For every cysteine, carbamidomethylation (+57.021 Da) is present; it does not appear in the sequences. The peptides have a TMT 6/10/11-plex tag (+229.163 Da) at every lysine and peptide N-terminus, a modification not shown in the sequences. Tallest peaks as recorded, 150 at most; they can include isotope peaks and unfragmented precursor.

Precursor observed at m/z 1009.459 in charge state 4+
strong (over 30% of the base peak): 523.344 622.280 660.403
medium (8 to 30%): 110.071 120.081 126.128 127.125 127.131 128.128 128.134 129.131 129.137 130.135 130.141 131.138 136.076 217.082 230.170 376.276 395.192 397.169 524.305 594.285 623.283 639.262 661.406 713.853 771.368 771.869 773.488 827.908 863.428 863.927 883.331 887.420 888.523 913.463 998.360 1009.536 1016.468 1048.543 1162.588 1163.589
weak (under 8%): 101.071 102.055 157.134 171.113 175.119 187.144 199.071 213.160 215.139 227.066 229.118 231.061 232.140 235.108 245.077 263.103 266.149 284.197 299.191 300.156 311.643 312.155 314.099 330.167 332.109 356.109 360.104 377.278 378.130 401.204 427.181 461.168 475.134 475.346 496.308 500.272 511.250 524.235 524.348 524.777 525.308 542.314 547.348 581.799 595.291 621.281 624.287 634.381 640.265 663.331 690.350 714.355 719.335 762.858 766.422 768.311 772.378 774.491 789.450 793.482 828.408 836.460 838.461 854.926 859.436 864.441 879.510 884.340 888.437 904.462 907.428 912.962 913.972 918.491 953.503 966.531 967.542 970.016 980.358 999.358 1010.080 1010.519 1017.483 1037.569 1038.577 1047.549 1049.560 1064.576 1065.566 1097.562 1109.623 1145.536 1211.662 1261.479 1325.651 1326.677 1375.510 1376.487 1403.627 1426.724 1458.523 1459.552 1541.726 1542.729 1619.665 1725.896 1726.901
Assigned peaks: 376.276 y1; 523.344 y2; 660.403 y3; 773.488 y4; 888.523 y5; 1048.543 y6; 524.777 y6++; 1162.588 y7; 581.799 y7++; 1325.651 y8; 663.331 y8++; 713.853 y9++; 1541.726 y10; 771.368 y10++; 827.908 y11++; 863.428 y12++; 912.962 y13++; 397.169 b1; 622.280 b3; 719.335 b4; 887.420 b6; 1016.468 b7; 762.858 y10-NH3++; 524.305 b3-H3PO4; 789.450 b6-H3PO4; 918.491 b7-H3PO4; 594.285 a3; 171.113 int. VA; 187.144 int. TL-CO; 199.071 int. DT-H2O; 213.160 int. LV; 215.139 int. TL; 217.082 int. DT; 227.066 int. ED-H2O; 229.118 int. ID; 231.061 int. DD; 235.108 int. DF-CO; 245.077 int. ED; 263.103 int. DF; 266.149 int. PPA; 284.197 int. LVA; 300.156 int. AID; 312.155 int. DTL-H2O; 314.099 int. DDT-H2O; 330.167 int. DTL; 332.109 int. DDT; 360.104 int. DED; 378.130 int. DDF; 395.192 int. PPAE; 401.204 int. AIDT; 427.181 int. PAEE; 475.134 int. DEDD; 524.235 int. PPAEE; 639.262 int. PPAEED; 101.071 immonium Q; 102.055 immonium E; 110.071 immonium H; 120.081 immonium F; 136.076 immonium Y; 230.170 cleaved tag; 126.128 reporter ion; 127.125 reporter ion; 127.131 reporter ion; 128.128 reporter ion; 128.134 reporter ion; 129.131 reporter ion; 129.137 reporter ion; 130.135 reporter ion; 130.141 reporter ion; 131.138 reporter ion; 377.278 y1 isotope; 524.348 y2 isotope; 525.308 b3-H3PO4 isotope; 595.291 a3 isotope; 623.283 b3 isotope; 624.287 b3 2nd isotope; 640.265 int. PPAEED isotope; 661.406 y3 isotope; 714.355 y9++ isotope; 771.869 y10++ isotope; 772.378 y10++ 2nd isotope; 774.491 y4 isotope; 828.408 y11++ isotope; 863.927 y12++ isotope; 913.463 y13++ isotope; 913.972 y13++ 2nd isotope; 1163.589 y7 isotope; 1542.729 y10 isotope
Proposed sequence: S[Phospho]PQPPAEEDEDDFDDTLVAIDTYNCDLHFK
Estimated confidence: 0.99
Modified residues: phosphorylation on S1
Chemical formula: C167[13C]8H259N38[15N]2O65PS
Calculated mass: 4033.7858 Da
Matched intensity: 77%
Backbone bonds with an ion: 18 of 29
Protein: Heterogeneous nuclear ribonucleoprotein U-like 1 (Hnrnpul1, D4A962)
Organism: Rattus norvegicus
Order not shown by the fragments: P2-Q3, P5-A6, E8-L17

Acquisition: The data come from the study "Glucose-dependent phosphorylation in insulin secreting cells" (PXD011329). Biological source: Rattus norvegicus. Conditions of this sample: strain: INS-1E; material: cell lysate; medium: Krebs-Ringer bicarbonate HEPES buffer; extract: TiO2 phosphopeptide-enriched; multiplexed conditions: high glucose 16.7 mM and low glucose 2.5 mM at 5, 30 and 60 min. Proteolysis was carried out with trypsin. What were the spectra measured on? LTQ Orbitrap Elite.